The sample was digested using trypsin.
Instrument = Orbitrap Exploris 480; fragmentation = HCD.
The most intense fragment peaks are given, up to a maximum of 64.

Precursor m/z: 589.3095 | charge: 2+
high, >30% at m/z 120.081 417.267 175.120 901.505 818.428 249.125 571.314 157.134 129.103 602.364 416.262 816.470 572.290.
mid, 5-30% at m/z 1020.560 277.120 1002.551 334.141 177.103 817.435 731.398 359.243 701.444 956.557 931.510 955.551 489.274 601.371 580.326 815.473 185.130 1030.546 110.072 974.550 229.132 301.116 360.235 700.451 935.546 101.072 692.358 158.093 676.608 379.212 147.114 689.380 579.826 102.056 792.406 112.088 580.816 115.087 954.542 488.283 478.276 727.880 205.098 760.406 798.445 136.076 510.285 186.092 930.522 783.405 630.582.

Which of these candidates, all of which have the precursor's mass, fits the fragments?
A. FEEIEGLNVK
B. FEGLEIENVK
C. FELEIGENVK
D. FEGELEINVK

Answer B: FEGLEIENVK.

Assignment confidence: confident, 99%
Fragment matches:
| m/z | ion |
|---|---|
| 102.056 | imm(E) |
| 120.081 | imm(F) |
| 129.103 | y1-H2O |
| 147.114 | y1 |
| 249.125 | a2 |
| 277.120 | b2 |
| 334.141 | b3 |
| 489.274 | y4 |
| 731.398 | y6 |
| 901.505 | y8 |
| 1030.546 | y9 |
Another precursor seems to contribute: GFRDVLEIAR [z=2] - y1 175.120, b2 205.098, y3 359.243, y4 488.283, y5 601.371, y7 815.473